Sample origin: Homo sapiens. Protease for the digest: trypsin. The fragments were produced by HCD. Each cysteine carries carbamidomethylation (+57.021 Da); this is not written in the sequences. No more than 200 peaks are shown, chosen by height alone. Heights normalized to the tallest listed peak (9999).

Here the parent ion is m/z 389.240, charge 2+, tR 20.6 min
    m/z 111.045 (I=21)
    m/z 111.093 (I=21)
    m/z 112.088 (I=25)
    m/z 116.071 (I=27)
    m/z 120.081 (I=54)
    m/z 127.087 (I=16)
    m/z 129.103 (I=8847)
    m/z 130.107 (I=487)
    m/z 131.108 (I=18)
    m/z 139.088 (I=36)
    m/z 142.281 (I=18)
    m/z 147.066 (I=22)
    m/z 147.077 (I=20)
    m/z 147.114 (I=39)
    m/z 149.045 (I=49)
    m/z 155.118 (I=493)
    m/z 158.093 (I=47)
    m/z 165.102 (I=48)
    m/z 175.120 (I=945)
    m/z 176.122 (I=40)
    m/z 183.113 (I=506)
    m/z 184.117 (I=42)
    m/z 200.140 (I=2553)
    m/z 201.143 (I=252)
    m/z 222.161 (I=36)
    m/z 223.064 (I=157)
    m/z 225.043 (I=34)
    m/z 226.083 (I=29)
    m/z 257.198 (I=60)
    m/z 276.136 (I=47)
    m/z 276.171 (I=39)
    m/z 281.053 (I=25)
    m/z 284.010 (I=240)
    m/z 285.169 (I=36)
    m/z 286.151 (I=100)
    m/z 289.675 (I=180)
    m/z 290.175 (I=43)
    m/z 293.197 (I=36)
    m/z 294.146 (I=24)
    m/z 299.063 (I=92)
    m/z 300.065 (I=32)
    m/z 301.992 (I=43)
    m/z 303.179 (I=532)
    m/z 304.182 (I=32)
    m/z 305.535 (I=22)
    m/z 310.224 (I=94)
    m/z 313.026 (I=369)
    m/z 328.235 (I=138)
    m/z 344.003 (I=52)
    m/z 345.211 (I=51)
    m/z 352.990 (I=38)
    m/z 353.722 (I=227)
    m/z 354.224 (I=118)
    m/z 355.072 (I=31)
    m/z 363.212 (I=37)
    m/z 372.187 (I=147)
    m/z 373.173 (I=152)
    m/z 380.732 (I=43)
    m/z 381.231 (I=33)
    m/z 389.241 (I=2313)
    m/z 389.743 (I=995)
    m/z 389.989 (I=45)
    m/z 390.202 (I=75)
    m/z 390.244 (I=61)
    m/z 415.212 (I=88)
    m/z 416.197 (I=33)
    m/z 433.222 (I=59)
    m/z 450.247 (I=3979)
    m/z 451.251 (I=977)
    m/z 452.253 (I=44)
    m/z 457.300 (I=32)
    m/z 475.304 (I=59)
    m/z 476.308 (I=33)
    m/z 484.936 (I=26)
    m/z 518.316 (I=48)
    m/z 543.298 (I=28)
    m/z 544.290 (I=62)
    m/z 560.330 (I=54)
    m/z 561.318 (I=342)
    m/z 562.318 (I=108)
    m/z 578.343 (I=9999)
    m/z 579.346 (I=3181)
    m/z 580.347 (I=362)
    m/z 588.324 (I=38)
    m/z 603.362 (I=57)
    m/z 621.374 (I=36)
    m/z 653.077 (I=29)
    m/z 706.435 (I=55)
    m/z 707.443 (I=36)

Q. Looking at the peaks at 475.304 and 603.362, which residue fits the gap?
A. They sit 128.058 apart, and that matches glutamine (Q) (residue mass 128.059).

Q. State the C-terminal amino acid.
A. R, arginine.

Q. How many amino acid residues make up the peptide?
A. 6 residues.

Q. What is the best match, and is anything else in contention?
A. AKKFQR (0.99)

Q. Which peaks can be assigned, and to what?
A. immonium R-NH3 at 112.088; immonium F at 120.081; y1-NH3 at 158.093; y1 at 175.120; y1+i at 176.122; b2-NH3 at 183.113; b2-NH3+i at 184.117; b2 at 200.140; b2+i at 201.143; int(KK) at 257.198; int(FQ) at 276.136; int(KF) at 276.171; y2-H2O at 285.169; y2-NH3 at 286.151; y4(2+) at 289.675; y4(2+)+i at 290.175; y2 at 303.179; y2+i at 304.182; b3-H2O at 310.224; b3 at 328.235; y5-NH3(2+) at 345.211; y5(2+) at 353.722; y5(2+)+i at 354.224; prec-NH3(2+) at 380.732; prec-NH3(2+)+i at 381.231; prec(2+) at 389.241; prec(2+)+i at 389.743; prec(2+)+2i at 390.244; y3-NH3 at 433.222; y3 at 450.247; y3+i at 451.251; y3+2i at 452.253; b4 at 475.304; b4+i at 476.308; y4-H2O at 560.330; y4-NH3 at 561.318; y4-NH3+i at 562.318; y4 at 578.343; y4+i at 579.346; y4+2i at 580.347; b5 at 603.362; y5 at 706.435; y5+i at 707.443

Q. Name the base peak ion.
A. Assignment for m/z 578.343: y4, i.e. the last 4 residues (KFQR), charge 1+.